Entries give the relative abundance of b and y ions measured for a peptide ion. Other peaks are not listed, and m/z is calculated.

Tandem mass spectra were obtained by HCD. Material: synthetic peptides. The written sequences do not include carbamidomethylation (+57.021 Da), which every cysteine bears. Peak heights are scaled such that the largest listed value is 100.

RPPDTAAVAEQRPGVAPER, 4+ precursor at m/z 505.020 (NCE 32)
175.119|7 y1
254.161|1 b2
319.666|6 b6++
355.185|8 b7++
363.201|1 y7++
401.214|3 y3
404.719|5 b8++
440.238|2 b9++
441.251|3 y8++
466.241|6 b4
472.251|3 y4
505.281|41 y9++
567.289|10 b5
569.802|31 y10++
605.320|100 y11++
638.326|21 b6
654.855|31 y12++
690.373|23 y13++
709.363|39 b7
725.394|8 y7
725.892|3 y14++
808.431|6 b8

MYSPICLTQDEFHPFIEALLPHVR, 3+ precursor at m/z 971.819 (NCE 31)
175.119|18 y1
274.187|4 y2
295.111|29 b2
382.143|22 b3
411.246|3 y3
479.196|2 b4
508.299|63 y4
592.280|2 b5
621.383|17 y5
646.380|7 y11++
714.909|6 y12++
734.467|9 y6
788.443|3 y13++
805.504|21 y7
852.965|4 y14++
910.478|6 y15++
934.547|24 y8
974.507|6 y16++
1025.031|23 y17++
1047.631|15 y9
1081.573|16 y18++
1161.589|30 y19++
1194.699|9 y10
1218.131|7 y20++
1266.657|15 y21++
1291.752|100 y11
1310.173|6 y22++
1391.705|2 y23++
1428.811|14 y12
1575.879|5 y13
1704.922|3 y14
1819.949|2 y15

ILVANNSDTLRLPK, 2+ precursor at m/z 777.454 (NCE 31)
147.113|6 y1
227.175|100 b2
244.166|36 y2
326.244|29 b3
357.250|9 y3
397.281|6 b4
511.324|2 b5
513.351|11 y4
522.296|3 y9++
579.317|14 y10++
599.333|4 b11++
614.836|39 y11++
625.367|2 b6
626.435|6 y5
664.370|65 y12++
704.401|1 b13++
712.399|11 b7
720.912|20 y13++
727.482|24 y6
827.426|3 b8
842.509|14 y7
929.541|25 y8
1043.584|25 y9
1157.627|42 y10
1197.659|10 b11
1228.664|63 y11
1310.743|22 b12
1327.733|31 y12
1440.817|2 y13

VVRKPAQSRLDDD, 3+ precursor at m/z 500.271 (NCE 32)
134.045|45 y1
199.144|14 b2
242.174|3 b4++
249.072|20 y2
290.700|11 b5++
326.219|20 b6++
355.245|11 b3
364.099|3 y3
390.248|6 b7++
424.691|2 y7++
433.764|2 b8++
483.340|48 b4
508.736|17 y9++
511.815|20 b9++
568.357|6 b10++
572.783|6 y10++
625.870|51 b11++
633.284|12 y5
650.834|66 y11++
651.430|9 b6
683.383|88 b12++
700.368|100 y12++
720.316|83 y6
848.374|42 y7
919.412|18 y8
1016.464|11 y9

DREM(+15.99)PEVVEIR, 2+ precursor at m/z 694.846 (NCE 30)
175.119|24 y1
272.135|6 b2
288.203|100 y2
401.178|6 b3
421.243|2 y7++
548.213|3 b4
551.248|2 b9++
615.382|12 y5
637.332|79 y10++
774.309|5 b6
841.478|33 y7
873.377|7 b7
972.445|7 b8
1101.488|50 b9
1117.556|2 y9
1214.572|7 b10

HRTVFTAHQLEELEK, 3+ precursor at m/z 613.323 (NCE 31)
147.113|54 y1
276.155|23 y2
371.703|8 b6++
389.239|15 y3
407.222|15 b7++
475.751|31 b8++
513.267|46 y8++
518.282|8 y4
539.781|69 b9++
548.785|15 y9++
596.323|31 b10++
647.325|23 y5
660.844|38 b11++
725.365|100 b12++
742.399|8 b6
760.409|46 y6
781.907|38 b13++
813.437|69 b7
846.429|23 b14++
888.467|38 y7
950.495|15 b8
1025.526|15 y8